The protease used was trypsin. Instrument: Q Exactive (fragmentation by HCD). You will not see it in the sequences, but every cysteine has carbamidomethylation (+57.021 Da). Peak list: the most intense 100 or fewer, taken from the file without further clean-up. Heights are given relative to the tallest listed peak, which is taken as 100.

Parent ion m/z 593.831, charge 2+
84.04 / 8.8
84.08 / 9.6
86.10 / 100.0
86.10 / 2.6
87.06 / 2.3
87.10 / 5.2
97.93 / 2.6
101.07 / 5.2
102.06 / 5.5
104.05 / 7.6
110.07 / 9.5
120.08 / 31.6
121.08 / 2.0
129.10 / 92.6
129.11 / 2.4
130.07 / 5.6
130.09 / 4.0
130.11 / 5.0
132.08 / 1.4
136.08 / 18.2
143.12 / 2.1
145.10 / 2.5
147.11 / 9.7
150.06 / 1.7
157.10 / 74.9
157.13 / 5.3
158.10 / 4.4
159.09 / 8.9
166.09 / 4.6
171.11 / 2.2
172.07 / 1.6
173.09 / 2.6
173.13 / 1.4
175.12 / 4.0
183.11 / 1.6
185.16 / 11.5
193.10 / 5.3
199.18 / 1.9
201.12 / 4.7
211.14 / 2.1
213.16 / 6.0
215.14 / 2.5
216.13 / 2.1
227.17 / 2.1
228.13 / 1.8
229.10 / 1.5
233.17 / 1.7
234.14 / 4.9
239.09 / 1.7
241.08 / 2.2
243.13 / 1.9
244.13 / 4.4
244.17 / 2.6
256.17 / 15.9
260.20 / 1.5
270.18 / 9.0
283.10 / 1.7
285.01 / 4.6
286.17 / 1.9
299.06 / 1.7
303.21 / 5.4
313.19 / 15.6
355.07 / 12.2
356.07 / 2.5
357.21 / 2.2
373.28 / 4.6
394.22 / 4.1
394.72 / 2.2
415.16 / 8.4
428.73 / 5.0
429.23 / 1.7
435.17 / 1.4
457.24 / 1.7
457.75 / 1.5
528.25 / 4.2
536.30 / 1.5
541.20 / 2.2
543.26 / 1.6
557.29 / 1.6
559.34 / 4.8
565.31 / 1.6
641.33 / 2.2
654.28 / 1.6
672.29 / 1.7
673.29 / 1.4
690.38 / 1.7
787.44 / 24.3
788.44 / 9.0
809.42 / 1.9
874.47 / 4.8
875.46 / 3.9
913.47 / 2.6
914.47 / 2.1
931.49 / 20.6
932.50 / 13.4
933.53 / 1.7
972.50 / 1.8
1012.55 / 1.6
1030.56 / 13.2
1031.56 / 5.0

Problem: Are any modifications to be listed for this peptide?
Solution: Yep: carbamylation on the N-terminus.

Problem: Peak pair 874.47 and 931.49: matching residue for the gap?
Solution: They sit 57.02 apart, and that matches glycine (G) (residue mass 57.02).

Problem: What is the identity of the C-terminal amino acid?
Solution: Lysine, symbol K.

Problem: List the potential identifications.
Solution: {"(carb)-IVGSPMADLLK": 0.90}

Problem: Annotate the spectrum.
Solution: imm(K-NH3) = 84.08, imm(L/I) = 86.10, imm(L/I) isotope = 87.10, imm(M) = 104.05, a1 = 129.10, y1-NH3 = 130.09, y1 = 147.11, b1 = 157.10, b1 isotope = 158.10, internal LL-CO = 199.18, internal LL = 227.17, internal PM = 229.10, internal VGS = 244.13, b2 = 256.17, y2 = 260.20, b3 = 313.19, y3 = 373.28, y7++ = 394.22, y7++ isotope = 394.72, internal PMAD = 415.16, y8-H2O++ = 428.73, y8-H2O++ isotope = 429.23, y9-H2O++ = 457.24, internal PMADL = 528.25, y5 = 559.34, internal PMADLL = 641.33, y6 = 690.38, y7 = 787.44, y7 isotope = 788.44, y8 = 874.47, y9-H2O = 913.47, y9-H2O isotope = 914.47, y9 = 931.49, y9 isotope = 932.50, y10-H2O = 1012.55, y10 = 1030.56, y10 isotope = 1031.56

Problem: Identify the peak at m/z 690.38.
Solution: m/z 690.38 is identified as y6, representing the last 6 residues (MADLLK), charge 1+.

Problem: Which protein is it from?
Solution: C-1-tetrahydrofolate synthase, cytoplasmic (NEMVEDRAFT_v1g158170, A7RG51), residues 177 to 187.